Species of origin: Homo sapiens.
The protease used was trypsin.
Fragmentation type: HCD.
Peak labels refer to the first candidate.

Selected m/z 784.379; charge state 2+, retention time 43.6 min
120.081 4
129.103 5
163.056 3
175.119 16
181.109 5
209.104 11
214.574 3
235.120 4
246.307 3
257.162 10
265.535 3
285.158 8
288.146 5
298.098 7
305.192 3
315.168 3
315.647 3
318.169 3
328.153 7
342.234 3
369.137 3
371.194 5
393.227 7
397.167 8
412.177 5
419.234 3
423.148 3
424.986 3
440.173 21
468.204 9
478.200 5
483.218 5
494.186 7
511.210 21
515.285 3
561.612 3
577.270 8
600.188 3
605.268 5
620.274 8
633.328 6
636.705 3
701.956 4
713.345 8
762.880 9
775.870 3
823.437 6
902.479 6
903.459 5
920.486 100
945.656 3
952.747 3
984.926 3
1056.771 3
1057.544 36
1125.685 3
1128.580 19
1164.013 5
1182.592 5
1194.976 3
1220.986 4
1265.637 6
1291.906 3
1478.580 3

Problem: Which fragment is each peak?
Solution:
120.08 Imm-F
175.12 y1
181.11 internal-HA-CO
209.10 internal-HA
235.12 internal-HP
298.10 internal-C[Carbamidomethyl]H
369.14 internal-C[Carbamidomethyl]HA
393.23 y3
412.18 a3
440.17 b3
483.22 a4
511.21 b4
633.33 y11²⁺
713.35 y12²⁺
775.87 prec-NH3²⁺
823.44 y7
902.48 y8-H2O
903.46 y8-NH3
920.49 y8
1057.54 y9
1128.58 y10
1265.64 y11

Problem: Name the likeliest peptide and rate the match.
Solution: [Carbamyl]-VC[Carbamidomethyl]HAHPTLSEAFR - confident, 99%